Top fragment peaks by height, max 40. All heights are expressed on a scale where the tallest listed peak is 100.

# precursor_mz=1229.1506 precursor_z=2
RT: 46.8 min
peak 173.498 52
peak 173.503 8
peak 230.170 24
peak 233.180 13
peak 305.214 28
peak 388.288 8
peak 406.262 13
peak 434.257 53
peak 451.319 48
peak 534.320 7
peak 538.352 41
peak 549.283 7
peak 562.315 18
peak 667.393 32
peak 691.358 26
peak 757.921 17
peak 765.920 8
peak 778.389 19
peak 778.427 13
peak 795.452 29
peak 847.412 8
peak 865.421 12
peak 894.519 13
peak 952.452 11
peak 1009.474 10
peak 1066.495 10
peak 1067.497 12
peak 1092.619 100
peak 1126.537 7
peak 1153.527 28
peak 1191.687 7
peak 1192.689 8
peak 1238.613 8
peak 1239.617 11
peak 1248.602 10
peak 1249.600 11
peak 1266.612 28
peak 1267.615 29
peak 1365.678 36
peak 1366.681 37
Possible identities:
1) [+304.2071]-EQESSSGGSLVPTVQESK[+304.2071], 99%
Chemical formula: C91[13C]14H175N23[15N]4O39
Calculated monoisotopic mass: 2456.2892 Da
Precursor mass error: -1.0 ppm
Intensity explained: 83%
Neutral mass: 2456.287 Da
Residues whose order the peaks leave open: P12-T13
Fragment annotation: 1092.619 -> y7 | 434.257 -> b1 | 451.319 -> y1 | 538.352 -> y2 | 1366.681 -> b11 isotope | 1365.678 -> b11 | 667.393 -> y3 | 1267.615 -> b10 isotope | 795.452 -> y4 | 305.214 -> tag ion | 1266.612 -> b10 | 1153.527 -> b9 | 691.358 -> b3 | 778.389 -> b4 | 562.315 -> b2 | 778.427 -> y4-NH3 | 406.262 -> a1 | 894.519 -> y5 | 865.421 -> b5 | 1067.497 -> b8 isotope | 1239.617 -> a10 isotope | 952.452 -> b6 | 1249.600 -> b10-H2O isotope | 1248.602 -> b10-H2O | 1066.495 -> b8 | 1009.474 -> b7 | 1192.689 -> y8 isotope | 847.412 -> b5-H2O | 1238.613 -> a10 | 1191.687 -> y8 | 534.320 -> a2

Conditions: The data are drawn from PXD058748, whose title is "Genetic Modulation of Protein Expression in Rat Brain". Sample source (organism): Rattus norvegicus. Sample conditions: material: whole brain. Digestion of the proteins employed trypsin. Precursors were fragmented using HCD; instrument: Orbitrap Fusion.